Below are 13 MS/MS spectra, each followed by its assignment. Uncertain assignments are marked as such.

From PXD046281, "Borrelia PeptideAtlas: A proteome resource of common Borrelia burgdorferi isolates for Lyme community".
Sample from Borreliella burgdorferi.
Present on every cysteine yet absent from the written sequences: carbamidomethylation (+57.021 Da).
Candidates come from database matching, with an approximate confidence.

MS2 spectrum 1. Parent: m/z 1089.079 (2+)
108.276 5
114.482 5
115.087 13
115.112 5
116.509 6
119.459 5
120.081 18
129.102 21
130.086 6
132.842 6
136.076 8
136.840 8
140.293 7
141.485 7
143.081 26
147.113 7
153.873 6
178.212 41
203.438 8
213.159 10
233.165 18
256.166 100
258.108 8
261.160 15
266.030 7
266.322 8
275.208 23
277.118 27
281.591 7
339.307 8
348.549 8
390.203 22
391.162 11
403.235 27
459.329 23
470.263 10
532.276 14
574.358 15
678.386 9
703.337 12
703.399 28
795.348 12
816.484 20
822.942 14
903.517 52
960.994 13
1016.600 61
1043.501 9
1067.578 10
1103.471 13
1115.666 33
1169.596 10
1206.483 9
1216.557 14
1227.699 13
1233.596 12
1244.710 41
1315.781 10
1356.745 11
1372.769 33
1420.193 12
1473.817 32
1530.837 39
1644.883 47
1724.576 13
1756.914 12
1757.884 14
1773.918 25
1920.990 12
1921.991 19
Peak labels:
| m/z | ion |
|---|---|
| 147.113 | y1 |
| 275.208 | y2 |
| 459.329 | y4 |
| 574.358 | y5 |
| 703.399 | y6 |
| 816.484 | y7 |
| 903.517 | y8 |
| 1016.600 | y9 |
| 1115.666 | y10 |
| 1244.710 | y11 |
| 1372.769 | y12 |
| 1473.817 | y13 |
| 1530.837 | y14 |
| 1644.883 | y15 |
| 822.942 | y15^2+ |
| 1773.918 | y16 |
| 1920.990 | y17 |
| 960.994 | y17^2+ |
| 129.102 | y1-H2O |
| 130.086 | y1-NH3 |
| 213.159 | internal-VL |
| 233.165 | internal-IF-CO |
| 258.108 | internal-QE |
| 261.160 | internal-IF |
| 277.118 | internal-FE |
| 390.203 | internal-IFE |
| 391.162 | internal-FEN |
| 470.263 | internal-QEVL |
| 120.081 | F immonium |
| 1921.991 | y17 M+1 |
Best match: [+42.0106]-VIFENGTQEVLSIEDAIKK via the M+2 peak (98%)

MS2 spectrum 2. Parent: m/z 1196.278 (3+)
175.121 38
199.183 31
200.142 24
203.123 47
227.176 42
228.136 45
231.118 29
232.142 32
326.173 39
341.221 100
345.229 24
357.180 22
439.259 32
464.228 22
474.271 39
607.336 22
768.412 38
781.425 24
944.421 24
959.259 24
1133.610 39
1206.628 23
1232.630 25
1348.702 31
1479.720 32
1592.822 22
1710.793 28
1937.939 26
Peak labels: none
Best match: no reliable match

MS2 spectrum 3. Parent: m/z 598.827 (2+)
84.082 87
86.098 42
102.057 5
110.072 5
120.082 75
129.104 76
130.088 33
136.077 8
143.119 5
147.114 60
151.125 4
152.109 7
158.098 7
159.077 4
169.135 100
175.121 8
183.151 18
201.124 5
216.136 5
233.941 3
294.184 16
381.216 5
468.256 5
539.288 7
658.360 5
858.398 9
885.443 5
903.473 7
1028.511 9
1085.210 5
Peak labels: none
Best match: none found

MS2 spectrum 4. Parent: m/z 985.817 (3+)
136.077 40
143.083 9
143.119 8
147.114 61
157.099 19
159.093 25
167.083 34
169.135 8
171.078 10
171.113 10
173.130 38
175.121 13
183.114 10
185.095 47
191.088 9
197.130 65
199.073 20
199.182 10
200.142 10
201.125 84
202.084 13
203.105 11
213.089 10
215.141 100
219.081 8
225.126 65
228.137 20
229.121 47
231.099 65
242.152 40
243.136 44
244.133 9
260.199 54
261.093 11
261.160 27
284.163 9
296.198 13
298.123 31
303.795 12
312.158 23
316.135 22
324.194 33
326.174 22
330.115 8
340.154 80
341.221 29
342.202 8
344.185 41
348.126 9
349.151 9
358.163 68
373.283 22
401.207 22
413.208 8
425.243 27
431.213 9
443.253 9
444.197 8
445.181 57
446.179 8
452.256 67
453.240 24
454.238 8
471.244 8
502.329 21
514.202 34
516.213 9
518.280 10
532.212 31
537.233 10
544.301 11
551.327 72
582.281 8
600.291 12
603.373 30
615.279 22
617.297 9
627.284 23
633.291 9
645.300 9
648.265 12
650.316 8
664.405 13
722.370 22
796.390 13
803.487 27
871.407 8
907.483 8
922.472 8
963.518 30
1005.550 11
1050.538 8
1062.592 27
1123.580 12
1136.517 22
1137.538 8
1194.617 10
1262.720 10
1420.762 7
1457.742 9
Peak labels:
| m/z | ion |
|---|---|
| 147.114 | y1 |
| 260.199 | y2 |
| 373.283 | y3 |
| 502.329 | y4 |
| 603.373 | y5 |
| 803.487 | y7 |
| 963.518 | y8 |
| 1062.592 | y9 |
| 1262.720 | y11 |
| 243.136 | b2 |
| 358.163 | b3 |
| 471.244 | b4 |
| 600.291 | b5 |
| 1136.517 | b10 |
| 225.126 | b2-H2O |
| 340.154 | b3-H2O |
| 453.240 | b4-H2O |
| 582.281 | b5-H2O |
| 215.141 | a2 |
| 443.253 | a4 |
| 298.123 | internal-PSM-H2O |
| 316.135 | internal-PSM |
| 326.174 | internal-LTE-H2O |
| 330.115 | internal-SME-H2O |
| 342.202 | internal-LDI |
| 344.185 | internal-LTE |
| 348.126 | internal-SME |
| 349.151 | internal-SNF |
| 431.213 | internal-IEST |
| 445.181 | internal-PSME |
| 532.212 | internal-PSMES |
| 645.300 | internal-PSMESI |
| 446.179 | internal-PSME M+1 |
| 454.238 | b4-H2O M+1 |
| 1137.538 | b10 M+1 |
Best match: ELDIESTSNFLPSMESIVCSLTEILK (99%)

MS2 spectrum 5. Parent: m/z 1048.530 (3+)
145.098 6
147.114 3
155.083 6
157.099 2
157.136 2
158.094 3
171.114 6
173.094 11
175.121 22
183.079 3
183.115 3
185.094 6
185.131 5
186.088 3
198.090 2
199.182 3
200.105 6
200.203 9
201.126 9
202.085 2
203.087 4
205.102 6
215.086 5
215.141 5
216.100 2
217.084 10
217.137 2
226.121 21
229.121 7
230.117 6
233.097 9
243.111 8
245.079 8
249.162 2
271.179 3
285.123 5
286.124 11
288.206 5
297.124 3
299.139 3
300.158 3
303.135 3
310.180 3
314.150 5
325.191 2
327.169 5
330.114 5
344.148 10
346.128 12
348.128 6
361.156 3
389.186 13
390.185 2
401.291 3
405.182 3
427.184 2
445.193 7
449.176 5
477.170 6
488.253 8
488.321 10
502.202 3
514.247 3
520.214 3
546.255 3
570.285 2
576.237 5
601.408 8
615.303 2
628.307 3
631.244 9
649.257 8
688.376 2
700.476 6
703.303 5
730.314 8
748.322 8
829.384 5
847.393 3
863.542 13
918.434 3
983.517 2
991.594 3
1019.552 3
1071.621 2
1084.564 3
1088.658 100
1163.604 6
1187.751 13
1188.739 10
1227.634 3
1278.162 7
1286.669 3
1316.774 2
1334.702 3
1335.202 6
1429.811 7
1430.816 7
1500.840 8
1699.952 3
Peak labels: none
Best match: no peptide assigned

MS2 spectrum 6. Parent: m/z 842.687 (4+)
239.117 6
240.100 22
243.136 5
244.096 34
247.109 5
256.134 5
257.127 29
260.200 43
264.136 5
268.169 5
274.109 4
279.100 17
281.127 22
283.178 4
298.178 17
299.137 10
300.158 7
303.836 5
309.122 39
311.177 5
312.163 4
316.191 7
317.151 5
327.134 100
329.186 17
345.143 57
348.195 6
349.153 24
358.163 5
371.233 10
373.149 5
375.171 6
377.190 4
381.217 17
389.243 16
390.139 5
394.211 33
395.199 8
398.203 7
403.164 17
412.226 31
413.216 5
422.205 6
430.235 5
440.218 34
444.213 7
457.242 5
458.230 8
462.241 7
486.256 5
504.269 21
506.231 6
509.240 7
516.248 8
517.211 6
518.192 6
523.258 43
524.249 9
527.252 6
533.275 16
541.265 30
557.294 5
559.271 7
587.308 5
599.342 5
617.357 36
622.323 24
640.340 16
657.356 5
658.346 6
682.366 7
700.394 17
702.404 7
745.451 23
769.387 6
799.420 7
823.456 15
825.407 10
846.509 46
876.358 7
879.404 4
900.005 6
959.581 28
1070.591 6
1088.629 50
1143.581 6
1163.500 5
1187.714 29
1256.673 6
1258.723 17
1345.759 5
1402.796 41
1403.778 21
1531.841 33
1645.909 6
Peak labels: none
Best match: no confident match

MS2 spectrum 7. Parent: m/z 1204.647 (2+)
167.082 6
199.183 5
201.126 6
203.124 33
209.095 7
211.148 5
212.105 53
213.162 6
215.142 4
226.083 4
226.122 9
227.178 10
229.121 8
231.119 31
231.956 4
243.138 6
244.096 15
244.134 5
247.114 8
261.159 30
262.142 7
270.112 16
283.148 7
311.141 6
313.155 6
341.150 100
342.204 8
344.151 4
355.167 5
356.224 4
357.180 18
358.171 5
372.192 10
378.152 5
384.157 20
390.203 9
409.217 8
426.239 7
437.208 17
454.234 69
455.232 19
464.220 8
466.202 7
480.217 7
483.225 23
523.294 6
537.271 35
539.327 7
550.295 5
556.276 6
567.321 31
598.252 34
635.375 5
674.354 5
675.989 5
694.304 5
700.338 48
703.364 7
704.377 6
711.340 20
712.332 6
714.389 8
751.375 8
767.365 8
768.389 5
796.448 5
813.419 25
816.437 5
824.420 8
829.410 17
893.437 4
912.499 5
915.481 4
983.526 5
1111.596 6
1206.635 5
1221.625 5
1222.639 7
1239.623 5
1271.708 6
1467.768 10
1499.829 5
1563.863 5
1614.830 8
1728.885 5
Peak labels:
| m/z | ion |
|---|---|
| 261.159 | y2 |
| 390.203 | y3 |
| 537.271 | y4 |
| 700.338 | y5 |
| 813.419 | y6 |
| 912.499 | y7 |
| 983.526 | y8 |
| 1111.596 | y9 |
| 1467.768 | y12 |
| 1614.830 | y13 |
| 227.178 | b2 |
| 567.321 | b5 |
| 244.134 | y2-NH3 |
| 372.192 | y3-H2O |
| 1221.625 | y10-H2O |
| 1222.639 | y10-NH3 |
| 550.295 | b5-NH3 |
| 199.183 | a2 |
| 539.327 | a5 |
| 341.150 | internal-PNE |
| 356.224 | internal-ELL |
| 357.180 | internal-NEL |
| 454.234 | internal-LPNE |
| 523.294 | internal-VIYF |
| 714.389 | internal-PNELLF |
| 455.232 | internal-LPNE M+1 |
Best match: ILPNELLFDLQQAVIYFENK via the M+1 peak (85%)

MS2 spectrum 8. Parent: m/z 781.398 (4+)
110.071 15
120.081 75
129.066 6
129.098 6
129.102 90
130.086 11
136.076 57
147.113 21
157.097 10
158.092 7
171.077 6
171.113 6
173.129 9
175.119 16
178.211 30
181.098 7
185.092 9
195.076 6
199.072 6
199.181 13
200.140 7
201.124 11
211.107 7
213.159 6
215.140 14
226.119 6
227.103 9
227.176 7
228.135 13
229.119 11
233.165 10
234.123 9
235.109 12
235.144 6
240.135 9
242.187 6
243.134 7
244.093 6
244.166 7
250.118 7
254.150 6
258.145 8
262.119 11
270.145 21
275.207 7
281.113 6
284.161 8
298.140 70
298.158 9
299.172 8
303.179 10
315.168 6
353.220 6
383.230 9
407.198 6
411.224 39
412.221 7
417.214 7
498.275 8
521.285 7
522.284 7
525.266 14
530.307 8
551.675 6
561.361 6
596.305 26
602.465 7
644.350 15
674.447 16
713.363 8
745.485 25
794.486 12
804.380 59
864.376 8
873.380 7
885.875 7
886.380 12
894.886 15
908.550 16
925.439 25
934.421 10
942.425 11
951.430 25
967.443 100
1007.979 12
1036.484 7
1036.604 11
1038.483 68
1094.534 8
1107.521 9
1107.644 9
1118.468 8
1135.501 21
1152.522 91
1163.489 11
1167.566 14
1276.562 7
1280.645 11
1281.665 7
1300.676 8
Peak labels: none
Best match: unidentified

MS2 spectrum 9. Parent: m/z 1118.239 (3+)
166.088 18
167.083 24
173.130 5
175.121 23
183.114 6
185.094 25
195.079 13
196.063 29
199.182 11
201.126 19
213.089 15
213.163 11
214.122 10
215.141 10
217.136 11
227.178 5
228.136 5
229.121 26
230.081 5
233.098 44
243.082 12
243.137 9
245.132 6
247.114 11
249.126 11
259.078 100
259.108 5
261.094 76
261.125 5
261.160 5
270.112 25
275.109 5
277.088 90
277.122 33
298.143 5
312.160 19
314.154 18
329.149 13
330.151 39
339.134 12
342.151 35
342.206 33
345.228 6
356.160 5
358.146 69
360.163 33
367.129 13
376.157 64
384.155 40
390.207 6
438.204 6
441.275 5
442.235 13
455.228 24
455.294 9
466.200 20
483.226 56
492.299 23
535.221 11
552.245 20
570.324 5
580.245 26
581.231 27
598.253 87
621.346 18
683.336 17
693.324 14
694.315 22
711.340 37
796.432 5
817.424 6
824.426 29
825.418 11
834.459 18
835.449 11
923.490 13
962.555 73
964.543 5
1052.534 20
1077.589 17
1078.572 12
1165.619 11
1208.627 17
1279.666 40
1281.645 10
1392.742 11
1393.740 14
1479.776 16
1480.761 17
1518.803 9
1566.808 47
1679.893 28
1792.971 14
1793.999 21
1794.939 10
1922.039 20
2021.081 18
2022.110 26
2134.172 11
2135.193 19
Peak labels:
| m/z | ion |
|---|---|
| 175.121 | y1 |
| 345.228 | y3 |
| 492.299 | y4 |
| 621.346 | y5 |
| 834.459 | y7 |
| 962.555 | y8 |
| 1077.589 | y9 |
| 1208.627 | y10 |
| 1279.666 | y11 |
| 1392.742 | y12 |
| 1479.776 | y13 |
| 1566.808 | y14 |
| 1679.893 | y15 |
| 1792.971 | y16 |
| 1922.039 | y17 |
| 2021.081 | y18 |
| 2134.172 | y19 |
| 277.088 | b2 |
| 376.157 | b3 |
| 817.424 | y7-NH3 |
| 213.089 | b2-CH4SO |
| 259.078 | b2-H2O |
| 312.160 | b3-CH4SO |
| 358.146 | b3-H2O |
| 270.112 | internal-PGD |
| 329.149 | internal-DNV |
| 342.206 | internal-DII |
| 384.155 | internal-PGDN |
| 441.275 | internal-VDII |
| 442.235 | internal-NVDI |
| 455.294 | internal-IIVE |
| 483.226 | internal-PGDNV |
| 598.253 | internal-PGDNVD |
| 835.449 | y7 M+1 |
| 1393.740 | y12 M+1 |
| 1480.761 | y13 M+1 |
| 1793.999 | y16 M+1 |
| 2022.110 | y18 M+1 |
| 2135.193 | y19 M+1 |
Best match: EM[+15.9949]VMPGDNVDIIVELISSIAMDKNVEFAVR via the M+2 peak (75%) / EM[+15.9949]VMPGDN[+0.9840]VDIIVELISSIAMDKNVEFAVR via the M+1 peak (20%)

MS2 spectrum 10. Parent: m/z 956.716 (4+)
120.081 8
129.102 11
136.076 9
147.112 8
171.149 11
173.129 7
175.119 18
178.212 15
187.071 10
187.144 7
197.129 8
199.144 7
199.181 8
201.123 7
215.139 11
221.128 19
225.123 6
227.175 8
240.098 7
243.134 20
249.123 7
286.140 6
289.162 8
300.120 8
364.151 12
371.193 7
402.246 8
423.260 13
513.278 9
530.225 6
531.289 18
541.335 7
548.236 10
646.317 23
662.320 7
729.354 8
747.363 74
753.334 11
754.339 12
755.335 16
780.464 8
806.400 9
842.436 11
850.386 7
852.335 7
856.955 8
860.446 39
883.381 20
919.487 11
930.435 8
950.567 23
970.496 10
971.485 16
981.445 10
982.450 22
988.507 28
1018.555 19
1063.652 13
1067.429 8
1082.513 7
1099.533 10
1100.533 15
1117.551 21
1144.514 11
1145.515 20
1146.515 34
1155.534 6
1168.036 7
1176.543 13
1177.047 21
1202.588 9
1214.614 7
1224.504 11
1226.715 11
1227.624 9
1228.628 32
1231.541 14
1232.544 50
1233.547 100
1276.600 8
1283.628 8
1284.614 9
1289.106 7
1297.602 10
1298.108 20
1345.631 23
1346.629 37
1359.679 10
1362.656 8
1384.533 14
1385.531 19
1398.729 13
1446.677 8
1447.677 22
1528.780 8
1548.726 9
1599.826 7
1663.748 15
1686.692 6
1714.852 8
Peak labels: none
Best match: unidentified

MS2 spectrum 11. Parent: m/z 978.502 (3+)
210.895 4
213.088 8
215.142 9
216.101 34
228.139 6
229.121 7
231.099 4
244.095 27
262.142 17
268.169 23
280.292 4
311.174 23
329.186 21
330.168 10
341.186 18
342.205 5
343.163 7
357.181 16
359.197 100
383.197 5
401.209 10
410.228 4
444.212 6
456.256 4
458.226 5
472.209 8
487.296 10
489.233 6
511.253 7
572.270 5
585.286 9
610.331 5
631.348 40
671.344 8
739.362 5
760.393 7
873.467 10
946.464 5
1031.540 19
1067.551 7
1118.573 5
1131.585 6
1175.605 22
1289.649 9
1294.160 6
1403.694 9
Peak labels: none
Best match: no confident match

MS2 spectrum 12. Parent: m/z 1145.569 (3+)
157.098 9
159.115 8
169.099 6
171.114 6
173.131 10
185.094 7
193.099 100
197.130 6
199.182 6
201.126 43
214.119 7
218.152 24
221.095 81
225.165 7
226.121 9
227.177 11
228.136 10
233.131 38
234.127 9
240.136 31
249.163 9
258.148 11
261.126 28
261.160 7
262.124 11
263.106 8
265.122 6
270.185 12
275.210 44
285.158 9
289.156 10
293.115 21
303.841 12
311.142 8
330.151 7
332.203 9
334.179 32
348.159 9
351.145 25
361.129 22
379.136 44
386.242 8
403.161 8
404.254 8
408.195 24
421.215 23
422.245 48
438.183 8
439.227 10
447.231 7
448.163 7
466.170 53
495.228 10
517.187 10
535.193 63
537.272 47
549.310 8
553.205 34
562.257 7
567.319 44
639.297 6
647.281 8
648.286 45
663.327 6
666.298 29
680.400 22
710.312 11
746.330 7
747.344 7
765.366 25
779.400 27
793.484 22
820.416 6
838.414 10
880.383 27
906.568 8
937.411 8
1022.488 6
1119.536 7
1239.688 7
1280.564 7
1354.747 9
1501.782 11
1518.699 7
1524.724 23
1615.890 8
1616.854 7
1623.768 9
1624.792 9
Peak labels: none
Best match: unidentified

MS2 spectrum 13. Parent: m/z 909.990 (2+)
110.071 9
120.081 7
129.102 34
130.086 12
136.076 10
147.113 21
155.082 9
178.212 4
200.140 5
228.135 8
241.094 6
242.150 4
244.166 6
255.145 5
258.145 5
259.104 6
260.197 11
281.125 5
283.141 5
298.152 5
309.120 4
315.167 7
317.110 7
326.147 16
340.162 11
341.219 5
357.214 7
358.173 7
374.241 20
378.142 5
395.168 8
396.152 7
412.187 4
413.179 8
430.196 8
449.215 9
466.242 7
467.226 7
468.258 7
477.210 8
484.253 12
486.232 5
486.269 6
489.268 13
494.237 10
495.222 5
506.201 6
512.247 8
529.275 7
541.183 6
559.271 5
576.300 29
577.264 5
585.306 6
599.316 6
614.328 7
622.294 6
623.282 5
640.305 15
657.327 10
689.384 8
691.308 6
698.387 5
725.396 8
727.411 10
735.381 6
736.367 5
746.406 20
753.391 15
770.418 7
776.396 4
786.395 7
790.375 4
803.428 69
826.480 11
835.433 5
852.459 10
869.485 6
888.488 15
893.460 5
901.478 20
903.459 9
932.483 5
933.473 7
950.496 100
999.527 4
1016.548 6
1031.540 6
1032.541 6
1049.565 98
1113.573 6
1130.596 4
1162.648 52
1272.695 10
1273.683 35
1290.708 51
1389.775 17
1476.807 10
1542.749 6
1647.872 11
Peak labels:
| m/z | ion |
|---|---|
| 147.113 | y1 |
| 260.197 | y2 |
| 374.241 | y3 |
| 489.268 | y4 |
| 576.300 | y5 |
| 689.384 | y6 |
| 746.406 | y7 |
| 803.428 | y8 |
| 950.496 | y9 |
| 1049.565 | y10 |
| 1162.648 | y11 |
| 1290.708 | y12 |
| 1389.775 | y13 |
| 1476.807 | y14 |
| 228.135 | b2 |
| 430.196 | b4 |
| 657.327 | b6 |
| 1016.548 | b9 |
| 1130.596 | b11 |
| 129.102 | y1-H2O |
| 130.086 | y1-NH3 |
| 357.214 | y3-NH3 |
| 559.271 | y5-NH3 |
| 786.395 | y8-NH3 |
| 932.483 | y9-H2O |
| 933.473 | y9-NH3 |
| 1032.541 | y10-NH3 |
| 1272.695 | y12-H2O |
| 1273.683 | y12-NH3 |
| 412.187 | b4-H2O |
| 1542.749 | b15-NH3 |
| 200.140 | a2 |
| 315.167 | a3 |
| 901.478 | precursor-NH3^2+ |
| 242.150 | internal-QI |
| 258.145 | internal-GLS |
| 317.110 | internal-SDN |
| 341.219 | internal-VQI |
| 120.081 | F immonium |
Best match: [+42.0106]-KGN[+0.9840]SVQIVFGGLSDNIK (90%)